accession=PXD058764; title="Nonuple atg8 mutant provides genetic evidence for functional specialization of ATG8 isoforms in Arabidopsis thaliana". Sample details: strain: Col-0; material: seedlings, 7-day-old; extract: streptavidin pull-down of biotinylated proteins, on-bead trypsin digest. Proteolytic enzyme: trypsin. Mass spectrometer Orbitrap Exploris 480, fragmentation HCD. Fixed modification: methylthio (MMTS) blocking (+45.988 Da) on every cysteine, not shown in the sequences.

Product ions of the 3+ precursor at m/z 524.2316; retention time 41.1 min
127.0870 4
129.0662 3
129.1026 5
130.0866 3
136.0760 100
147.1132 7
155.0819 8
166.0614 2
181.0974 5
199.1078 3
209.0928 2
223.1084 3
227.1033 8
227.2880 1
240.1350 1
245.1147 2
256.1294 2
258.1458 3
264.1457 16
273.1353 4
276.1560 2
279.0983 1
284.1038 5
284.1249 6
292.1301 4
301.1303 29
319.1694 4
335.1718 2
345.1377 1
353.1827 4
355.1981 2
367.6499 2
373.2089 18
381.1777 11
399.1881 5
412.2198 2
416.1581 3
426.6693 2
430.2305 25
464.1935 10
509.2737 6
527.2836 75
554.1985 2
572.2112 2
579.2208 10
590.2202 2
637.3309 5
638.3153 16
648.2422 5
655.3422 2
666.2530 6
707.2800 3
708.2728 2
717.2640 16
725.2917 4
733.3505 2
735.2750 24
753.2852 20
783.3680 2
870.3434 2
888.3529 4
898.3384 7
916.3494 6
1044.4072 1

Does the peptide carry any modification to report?
The answer is no.

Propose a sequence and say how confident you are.
YHYDSSYQPGPEK - secure

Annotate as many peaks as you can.
147.1132 → y1
276.1560 → y2
373.2089 → y3
430.2305 → y4
527.2836 → y5
264.1457 → y5^2
655.3422 → y6
301.1303 → b2
464.1935 → b3
579.2208 → b4
666.2530 → b5
753.2852 → b6
916.3494 → b7
1044.4072 → b8
129.1026 → y1-H2O
130.0866 → y1-NH3
258.1458 → y2-H2O
355.1981 → y3-H2O
412.2198 → y4-H2O
509.2737 → y5-H2O
637.3309 → y6-H2O
638.3153 → y6-NH3
319.1694 → y6-H2O^2
648.2422 → b5-H2O
735.2750 → b6-H2O
898.3384 → b7-H2O
273.1353 → a2
725.2917 → a6
888.3529 → a7
127.0870 → internal PG-CO
155.0819 → internal PG
199.1078 → internal PE-CO
209.0928 → internal PE-H2O
227.1033 → internal PE
279.0983 → internal YD
284.1249 → internal GPE
292.1301 → internal YQ
381.1777 → internal PGPE
416.1581 → internal HYD
136.0760 → Y immonium

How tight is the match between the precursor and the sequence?
Theoretical m/z = 524.2318, thus error = -0.4 ppm.

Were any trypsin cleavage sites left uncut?
No.

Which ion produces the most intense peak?
The ion Y immonium accounts for m/z 136.0760: the immonium ion of tyrosine.

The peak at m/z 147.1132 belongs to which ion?
At m/z 147.1132: y1, corresponding to the last residue (K), charge 1+.